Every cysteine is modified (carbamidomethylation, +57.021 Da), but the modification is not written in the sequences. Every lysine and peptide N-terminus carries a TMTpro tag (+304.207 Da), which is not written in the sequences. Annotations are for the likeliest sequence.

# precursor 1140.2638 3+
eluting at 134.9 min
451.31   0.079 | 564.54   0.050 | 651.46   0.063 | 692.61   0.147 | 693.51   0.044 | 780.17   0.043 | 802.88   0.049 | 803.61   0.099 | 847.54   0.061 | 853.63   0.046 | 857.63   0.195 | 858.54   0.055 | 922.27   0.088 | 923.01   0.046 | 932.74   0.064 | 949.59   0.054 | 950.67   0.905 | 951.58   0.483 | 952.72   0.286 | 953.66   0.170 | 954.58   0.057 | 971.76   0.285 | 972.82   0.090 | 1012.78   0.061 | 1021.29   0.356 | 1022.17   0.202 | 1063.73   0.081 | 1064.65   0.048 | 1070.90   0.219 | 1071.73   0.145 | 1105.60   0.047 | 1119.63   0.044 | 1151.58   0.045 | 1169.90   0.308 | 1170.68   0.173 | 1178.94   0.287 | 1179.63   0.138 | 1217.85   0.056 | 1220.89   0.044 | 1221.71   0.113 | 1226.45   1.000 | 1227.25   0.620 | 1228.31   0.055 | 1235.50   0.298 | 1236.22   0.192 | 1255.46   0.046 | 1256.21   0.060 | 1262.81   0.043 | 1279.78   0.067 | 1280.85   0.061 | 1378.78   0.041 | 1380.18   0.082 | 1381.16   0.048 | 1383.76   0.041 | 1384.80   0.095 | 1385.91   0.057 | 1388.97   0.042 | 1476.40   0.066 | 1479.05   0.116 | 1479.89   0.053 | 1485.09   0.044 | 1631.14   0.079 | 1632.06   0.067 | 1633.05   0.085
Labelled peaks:
b19-H2O++ or b19-NH3++ 1226.45
y6+ 950.67
y6+ isotope 951.58
b15++ 1021.29
b19++ 1235.50
b18++ 1178.94
b14++ 971.76
b16++ 1070.90
b12++ 857.63
b9++ 692.61
b22++ 1384.80
b13++ 922.27
y7+ 1063.73
y1+ 451.31
y9+ 1279.78
y3+ 651.46
y9+ isotope 1280.85
y2+ 564.54
y7+ isotope 1064.65
y20++ 1255.46
y18++ 1119.63
y9-NH3+ 1262.81
b9+ 1383.76
y10+ 1378.78
Hits: {"TLFEDRDSDSQDEVVVESLPTTSIK": 0.99}
Explained intensity: 55%
Bond coverage: 13 of 24
Protein match: Ankyrin repeat domain-containing protein 26 (ANKRD26, Q9UPS8)
Residues: 305-329
Species: Homo sapiens
Residues the ladder does not order: T1-D5, R6-D7, S8-D9, S10-D12, E17-S18, P20-T22

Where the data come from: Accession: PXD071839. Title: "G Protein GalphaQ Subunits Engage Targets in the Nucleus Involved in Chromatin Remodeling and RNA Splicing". The sample was prepared from Homo sapiens. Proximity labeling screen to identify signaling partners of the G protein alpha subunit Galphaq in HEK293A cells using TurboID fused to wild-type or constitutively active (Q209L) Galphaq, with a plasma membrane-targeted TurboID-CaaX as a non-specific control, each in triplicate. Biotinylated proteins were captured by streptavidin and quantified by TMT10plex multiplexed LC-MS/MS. Enzyme used for proteolysis: trypsin. The peptide ions were fragmented by CID; the mass spectrometer was Orbitrap Fusion. Fragments were measured at unit resolution, so match them within 0.5 m/z.